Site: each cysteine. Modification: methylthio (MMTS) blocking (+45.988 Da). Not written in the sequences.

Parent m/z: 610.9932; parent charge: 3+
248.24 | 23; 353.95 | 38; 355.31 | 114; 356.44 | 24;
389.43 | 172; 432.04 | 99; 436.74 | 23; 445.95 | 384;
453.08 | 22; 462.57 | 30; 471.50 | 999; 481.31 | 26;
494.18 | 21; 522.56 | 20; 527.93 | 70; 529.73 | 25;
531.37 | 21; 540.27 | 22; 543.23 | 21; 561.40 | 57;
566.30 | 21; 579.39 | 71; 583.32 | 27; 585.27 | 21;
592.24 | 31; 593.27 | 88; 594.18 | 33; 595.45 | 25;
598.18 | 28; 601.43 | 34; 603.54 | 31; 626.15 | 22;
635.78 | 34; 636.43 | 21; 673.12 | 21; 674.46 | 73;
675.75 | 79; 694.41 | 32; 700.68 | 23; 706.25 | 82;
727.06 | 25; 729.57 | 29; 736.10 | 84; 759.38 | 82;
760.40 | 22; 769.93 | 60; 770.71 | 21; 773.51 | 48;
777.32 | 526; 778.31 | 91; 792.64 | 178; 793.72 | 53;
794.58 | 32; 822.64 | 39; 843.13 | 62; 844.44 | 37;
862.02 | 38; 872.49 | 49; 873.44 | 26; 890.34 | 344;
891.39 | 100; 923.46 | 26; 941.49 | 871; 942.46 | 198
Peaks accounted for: [(674.46, "y6"), (773.51, "y7"), (844.44, "y8"), (941.49, "y9"), (471.50, "y9^2"), (527.93, "y10^2"), (706.25, "b6"), (777.32, "b7"), (890.34, "b8"), (445.95, "b8^2"), (529.73, "b10^2"), (736.10, "b14^2"), (792.64, "b15^2"), (543.23, "y5-18"), (778.31, "b7 iso1"), (891.39, "b8 iso1"), (942.46, "y9 iso1")]
Best candidate: MDSFPQAIPAVLEALTK
Reliability: 99%
Other candidates: none in contention
Elemental formula: C83H135N19O25S
Theoretical neutral mass: 1829.9597 Da
Error: -1.1 ppm
Backbone bonds with an ion: 8 of 16
Protein: Ribosome-recycling factor, mitochondrial (BEMITA_LOCUS3565, A0A9P0A678)
Organism: Bemisia tabaci
Neutral mass: 1829.958 Da
Stretches of unproven order: M1-Q6, L12-A14, T16-K17

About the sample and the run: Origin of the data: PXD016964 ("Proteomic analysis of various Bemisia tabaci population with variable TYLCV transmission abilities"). Biological source: Bemisia tabaci. Conditions of this sample: material: whole adult insects; medium: cotton seedlings. The protein sample was treated with trypsin for digestion. Spectra were acquired on LTQ Orbitrap Velos. Fragments were measured at unit resolution, so match them within 0.5 m/z.